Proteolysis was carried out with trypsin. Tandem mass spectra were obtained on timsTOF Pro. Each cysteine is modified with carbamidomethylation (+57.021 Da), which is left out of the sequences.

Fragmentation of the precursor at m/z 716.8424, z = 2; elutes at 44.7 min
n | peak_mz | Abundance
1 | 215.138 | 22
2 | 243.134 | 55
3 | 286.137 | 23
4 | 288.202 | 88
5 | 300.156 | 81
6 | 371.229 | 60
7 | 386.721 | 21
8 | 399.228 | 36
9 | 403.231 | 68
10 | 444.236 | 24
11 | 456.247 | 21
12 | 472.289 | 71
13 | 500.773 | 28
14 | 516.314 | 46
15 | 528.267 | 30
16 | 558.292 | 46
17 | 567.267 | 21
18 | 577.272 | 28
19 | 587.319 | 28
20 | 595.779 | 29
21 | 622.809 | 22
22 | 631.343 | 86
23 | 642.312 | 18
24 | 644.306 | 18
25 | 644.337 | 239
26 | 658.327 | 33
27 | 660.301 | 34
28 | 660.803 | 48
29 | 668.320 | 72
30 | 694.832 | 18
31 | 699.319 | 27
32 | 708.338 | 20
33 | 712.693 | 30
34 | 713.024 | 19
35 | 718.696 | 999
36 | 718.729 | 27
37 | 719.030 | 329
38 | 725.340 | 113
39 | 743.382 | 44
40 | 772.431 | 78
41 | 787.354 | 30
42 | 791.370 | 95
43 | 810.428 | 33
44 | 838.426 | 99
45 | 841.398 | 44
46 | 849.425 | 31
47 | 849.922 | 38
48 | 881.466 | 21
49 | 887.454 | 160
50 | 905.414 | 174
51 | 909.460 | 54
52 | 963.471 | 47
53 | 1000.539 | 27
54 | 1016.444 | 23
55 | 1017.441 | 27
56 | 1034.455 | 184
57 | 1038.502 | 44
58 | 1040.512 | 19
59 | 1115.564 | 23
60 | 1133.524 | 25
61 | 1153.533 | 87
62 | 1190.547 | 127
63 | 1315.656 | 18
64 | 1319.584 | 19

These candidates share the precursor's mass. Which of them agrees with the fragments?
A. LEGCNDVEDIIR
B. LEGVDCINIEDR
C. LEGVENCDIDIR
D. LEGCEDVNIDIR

C: LEGVENCDIDIR.

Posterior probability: 99%
Peaks accounted for:
| m/z | ion |
|---|---|
| 288.20 | y2 |
| 403.23 | y3 |
| 516.31 | y4 |
| 631.34 | y5 |
| 791.37 | y6 |
| 905.41 | y7 |
| 1034.46 | y8 |
| 1133.52 | y9 |
| 567.27 | y9(2+) |
| 1190.55 | y10 |
| 595.78 | y10(2+) |
| 1319.58 | y11 |
| 660.30 | y11(2+) |
| 243.13 | b2 |
| 300.16 | b3 |
| 399.23 | b4 |
| 528.27 | b5 |
| 642.31 | b6 |
| 1016.44 | y8-H2O |
| 1017.44 | y8-NH3 |
| 215.14 | a2 |
| 371.23 | a4 |
| 286.14 | internal EGV |
| 660.80 | y11(2+) isotope |